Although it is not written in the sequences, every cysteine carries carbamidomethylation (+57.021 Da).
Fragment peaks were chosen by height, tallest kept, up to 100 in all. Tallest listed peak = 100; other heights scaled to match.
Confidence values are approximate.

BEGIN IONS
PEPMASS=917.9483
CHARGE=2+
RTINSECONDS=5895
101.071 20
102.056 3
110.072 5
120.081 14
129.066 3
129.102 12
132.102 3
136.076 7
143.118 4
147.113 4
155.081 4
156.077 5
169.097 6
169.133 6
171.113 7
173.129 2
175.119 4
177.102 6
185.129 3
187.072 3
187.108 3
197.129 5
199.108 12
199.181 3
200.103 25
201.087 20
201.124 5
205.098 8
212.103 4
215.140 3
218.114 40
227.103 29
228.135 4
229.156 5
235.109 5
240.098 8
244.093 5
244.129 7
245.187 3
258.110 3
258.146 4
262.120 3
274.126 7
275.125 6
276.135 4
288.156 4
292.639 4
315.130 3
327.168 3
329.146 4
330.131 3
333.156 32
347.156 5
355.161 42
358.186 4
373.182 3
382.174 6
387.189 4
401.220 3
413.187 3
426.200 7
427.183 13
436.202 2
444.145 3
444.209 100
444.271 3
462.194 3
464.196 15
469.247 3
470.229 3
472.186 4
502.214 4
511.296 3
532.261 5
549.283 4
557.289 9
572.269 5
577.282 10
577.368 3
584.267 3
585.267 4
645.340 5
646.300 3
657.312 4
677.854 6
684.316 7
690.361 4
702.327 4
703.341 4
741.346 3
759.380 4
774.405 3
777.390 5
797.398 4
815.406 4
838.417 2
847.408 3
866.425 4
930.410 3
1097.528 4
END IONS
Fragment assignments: y2 +QA at 218.114, y3 +E at 347.156, y4 +P at 444.209, y5 +L at 557.289, b2 +GF at 205.098, b3 +Q at 333.156, b4 +M at 464.196, b5 +I at 577.282, b6 +L at 690.361, b7 +S at 777.390, y2-H2O at 200.103, y2-NH3 at 201.087, y3-H2O at 329.146, y3-NH3 at 330.131, y4-H2O at 426.200, y4-NH3 at 427.183, y7-H2O at 741.346, b7-H2O at 759.380, a2 at 177.102, a4 at 436.202, a5 at 549.283, internal LS-CO at 173.129, internal GE at 187.072, internal PE-CO at 199.108, internal LS at 201.124, internal PE at 227.103, internal EQ-H2O at 240.098, internal EQ at 258.110, internal LSG at 258.146, internal FQ at 276.135, internal PEQ at 355.161, internal LSGE at 387.189, Q immonium at 101.071, E immonium at 102.056, F immonium at 120.081
Ranked matches:
1. GFQMILSGELDSLPEQA (99%)
Mods: none
Calculated mass: 1833.8819 Da
Precursor error: +0.1 ppm
Matched intensity: 64%
Neutral mass: 1833.882 Da
Order not shown by the fragments: G1-F2, G8-S12, Q16-A17

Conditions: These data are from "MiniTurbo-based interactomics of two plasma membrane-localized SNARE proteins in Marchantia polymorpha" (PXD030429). The analysed material came from Marchantia polymorpha. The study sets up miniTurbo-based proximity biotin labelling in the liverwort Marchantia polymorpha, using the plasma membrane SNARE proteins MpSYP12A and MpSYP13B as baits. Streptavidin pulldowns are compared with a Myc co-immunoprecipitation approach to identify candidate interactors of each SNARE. Protease for the digest: trypsin. Instrument and fragmentation method: Q Exactive, HCD.